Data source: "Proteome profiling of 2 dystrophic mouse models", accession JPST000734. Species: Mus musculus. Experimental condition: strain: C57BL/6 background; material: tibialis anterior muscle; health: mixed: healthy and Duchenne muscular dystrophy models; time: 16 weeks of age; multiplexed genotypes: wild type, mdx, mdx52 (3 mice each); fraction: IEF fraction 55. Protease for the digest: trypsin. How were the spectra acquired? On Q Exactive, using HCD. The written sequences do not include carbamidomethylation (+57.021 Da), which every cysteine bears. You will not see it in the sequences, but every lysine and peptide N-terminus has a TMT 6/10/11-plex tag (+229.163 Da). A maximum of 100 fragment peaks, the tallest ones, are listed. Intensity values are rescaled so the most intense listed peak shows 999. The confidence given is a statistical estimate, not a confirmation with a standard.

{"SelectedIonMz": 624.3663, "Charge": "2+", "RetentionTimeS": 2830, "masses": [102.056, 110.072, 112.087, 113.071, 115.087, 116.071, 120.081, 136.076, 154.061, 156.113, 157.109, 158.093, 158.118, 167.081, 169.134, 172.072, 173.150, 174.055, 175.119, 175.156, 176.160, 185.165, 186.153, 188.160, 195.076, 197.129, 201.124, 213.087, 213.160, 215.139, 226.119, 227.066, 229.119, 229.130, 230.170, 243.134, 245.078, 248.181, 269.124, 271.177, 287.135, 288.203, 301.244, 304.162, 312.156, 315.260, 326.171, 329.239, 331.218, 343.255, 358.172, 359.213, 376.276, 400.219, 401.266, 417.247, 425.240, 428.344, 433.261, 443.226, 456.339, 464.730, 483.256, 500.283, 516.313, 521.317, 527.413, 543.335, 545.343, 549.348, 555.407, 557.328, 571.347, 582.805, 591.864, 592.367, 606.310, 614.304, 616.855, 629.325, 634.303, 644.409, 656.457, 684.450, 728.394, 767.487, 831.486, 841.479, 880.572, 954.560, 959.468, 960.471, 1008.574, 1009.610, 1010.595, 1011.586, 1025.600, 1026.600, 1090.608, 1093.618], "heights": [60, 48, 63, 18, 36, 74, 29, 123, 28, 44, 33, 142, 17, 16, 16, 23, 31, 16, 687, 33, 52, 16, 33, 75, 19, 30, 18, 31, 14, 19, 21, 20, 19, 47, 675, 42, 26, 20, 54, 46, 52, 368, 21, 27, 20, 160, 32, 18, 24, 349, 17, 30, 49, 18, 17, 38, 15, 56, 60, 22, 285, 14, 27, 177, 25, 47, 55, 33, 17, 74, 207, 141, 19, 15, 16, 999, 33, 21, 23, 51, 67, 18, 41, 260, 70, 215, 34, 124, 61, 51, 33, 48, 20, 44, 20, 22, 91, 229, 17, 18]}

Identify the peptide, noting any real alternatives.
LIVEM[Oxidation]LER (99%)

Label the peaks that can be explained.
175.119 -> y1+, 304.162 -> y2+, 417.247 -> y3+, 343.255 -> b1+, 456.339 -> b2+, 555.407 -> b3+, 684.450 -> b4+, 831.486 -> b5+, 157.109 -> y1-H2O+, 158.093 -> y1-NH3+, 287.135 -> y2-NH3+, 400.219 -> y3-NH3+, 500.283 -> y4-CH4SO+, 629.325 -> y5-CH4SO+, 728.394 -> y6-CH4SO+, 841.479 -> y7-CH4SO+, 767.487 -> b5-CH4SO+, 880.572 -> b6-CH4SO+, 1009.610 -> b7-CH4SO+, 315.260 -> a1+, 428.344 -> a2+, 527.413 -> a3+, 656.457 -> a4+, 592.367 -> p-CH4SO++, 102.056 -> imm(E), 112.087 -> imm(R-NH3), 230.170 -> tag ion

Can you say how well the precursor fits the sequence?
The calculated m/z is 624.3652, so the error is +1.8 ppm.